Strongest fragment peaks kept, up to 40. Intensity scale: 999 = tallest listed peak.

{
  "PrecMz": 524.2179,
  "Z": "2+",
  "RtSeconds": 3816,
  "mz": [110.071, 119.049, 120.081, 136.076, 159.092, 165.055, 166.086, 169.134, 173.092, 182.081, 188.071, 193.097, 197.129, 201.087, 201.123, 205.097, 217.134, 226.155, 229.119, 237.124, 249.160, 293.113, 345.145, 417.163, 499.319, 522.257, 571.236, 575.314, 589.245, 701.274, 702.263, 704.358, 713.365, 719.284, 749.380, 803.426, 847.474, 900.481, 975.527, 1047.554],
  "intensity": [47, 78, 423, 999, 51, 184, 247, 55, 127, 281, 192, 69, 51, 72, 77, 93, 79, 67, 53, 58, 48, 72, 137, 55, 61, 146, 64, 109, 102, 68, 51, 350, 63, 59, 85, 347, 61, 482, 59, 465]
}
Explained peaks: immonium F 120.081 | immonium Y 136.076 | y1+ 166.086 | internal TDEA 417.163 | b7-H2O+ 701.274 | b7-NH3+ 702.263 | b7+ 719.284
Possible identities:
1. STDEANTYF [strong]
PTMs: none
Elemental formula: C45H62N10O19
Mass error: +1.9 ppm
Explained intensity: 31%
Cleavages seen: 2 of 8
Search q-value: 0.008
Species: Homo sapiens
Order not fixed by the main ion series: S1-T7

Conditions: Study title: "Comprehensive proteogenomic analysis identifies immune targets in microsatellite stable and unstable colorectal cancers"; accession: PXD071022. The sample was obtained from Homo sapiens. Experimental condition: material: primary tumor tissue (sigmoid colon); clinical group: colon adenocarcinoma; extract: HLA class I peptides (W6/32 immunoprecipitation). Digestion protocol: none (no protease). The spectra were recorded on Orbitrap Ascend.